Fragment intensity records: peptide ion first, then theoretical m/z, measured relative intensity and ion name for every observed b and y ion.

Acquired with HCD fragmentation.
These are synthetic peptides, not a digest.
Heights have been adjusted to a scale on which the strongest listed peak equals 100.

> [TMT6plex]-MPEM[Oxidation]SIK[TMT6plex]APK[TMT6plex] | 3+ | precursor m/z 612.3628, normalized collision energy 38
361.211 [100] [b_1]
376.276 [21] [y_1]
451.315 [16] [y_4^2]
458.263 [2] [b_2]
473.328 [64] [y_2]
507.857 [21] [y_5^2]
544.366 [24] [y_3]
551.373 [13] [y_6^2]
587.306 [11] [b_3]
624.891 [4] [y_7^2]
646.361 [3] [b_7^2]
681.880 [2] [b_8^2]
737.939 [11] [y_9^2]
901.624 [3] [y_4]
1014.708 [1] [y_5]

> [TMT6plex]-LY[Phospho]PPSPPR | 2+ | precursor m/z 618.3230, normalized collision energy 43
175.119 [56] [y_1]
272.172 [17] [y_2]
277.158 [1] [y_5^2]
325.685 [3] [y_6^2]
343.254 [64] [b_1]
369.224 [86] [y_3]
456.257 [4] [y_4]
553.309 [12] [y_5]
586.284 [100] [b_2]
650.362 [41] [y_6]
683.337 [8] [b_3]
867.422 [6] [b_5]
893.392 [8] [y_7]
964.474 [1] [b_6]

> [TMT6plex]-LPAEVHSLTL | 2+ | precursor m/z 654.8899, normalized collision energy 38
132.102 [1] [y_1]
233.150 [16] [y_2]
343.254 [50] [b_1]
438.761 [99] [b_6^2]
440.307 [2] [b_2]
482.277 [93] [b_7^2]
511.344 [9] [b_3]
538.819 [7] [b_8^2]
570.325 [6] [y_5]
589.343 [4] [b_9^2]
640.387 [84] [b_4]
739.455 [100] [b_5]
876.514 [6] [b_6]
963.546 [1] [b_7]
966.525 [1] [y_9]

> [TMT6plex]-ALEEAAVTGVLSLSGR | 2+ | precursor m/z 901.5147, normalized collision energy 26
175.119 [17] [y_1]
301.207 [90] [b_1]
414.291 [66] [b_2]
519.289 [30] [y_5]
543.334 [82] [b_3]
672.377 [80] [b_4]
743.414 [63] [b_5]
788.462 [23] [y_8]
814.451 [71] [b_6]
889.510 [54] [y_9]
913.519 [100] [b_7]
988.579 [37] [y_10]
1014.567 [27] [b_8]
1059.616 [26] [y_11]
1130.653 [80] [y_12]
1170.657 [29] [b_10]
1259.695 [63] [y_13]
1283.741 [28] [b_11]
1388.738 [59] [y_14]
1501.822 [79] [y_15]

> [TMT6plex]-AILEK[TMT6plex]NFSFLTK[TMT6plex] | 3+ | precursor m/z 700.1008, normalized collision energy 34
301.207 [27] [b_1]
376.276 [24] [y_1]
414.291 [18] [b_2]
477.323 [27] [y_2]
507.342 [13] [b_5^2]
527.375 [10] [b_3]
564.363 [23] [b_6^2]
590.407 [23] [y_3]
637.897 [28] [b_7^2]
656.418 [15] [b_4]
681.413 [45] [b_8^2]
721.942 [22] [y_8^2]
737.476 [16] [y_4]
754.948 [22] [b_9^2]
786.464 [11] [y_9^2]
811.490 [14] [b_10^2]
824.508 [15] [y_5]
843.006 [15] [y_10^2]
862.013 [7] [b_11^2]
899.548 [13] [y_11^2]
971.576 [100] [y_6]
1085.619 [4] [y_7]

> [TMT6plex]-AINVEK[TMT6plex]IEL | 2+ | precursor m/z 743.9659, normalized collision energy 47
301.207 [100] [b_1]
414.291 [33] [b_2]
528.334 [50] [b_3]
557.355 [4] [b_6^2]
627.403 [12] [b_4]
731.486 [4] [y_4]
756.445 [14] [b_5]
860.529 [2] [y_5]
959.597 [4] [y_6]
1073.640 [1] [y_7]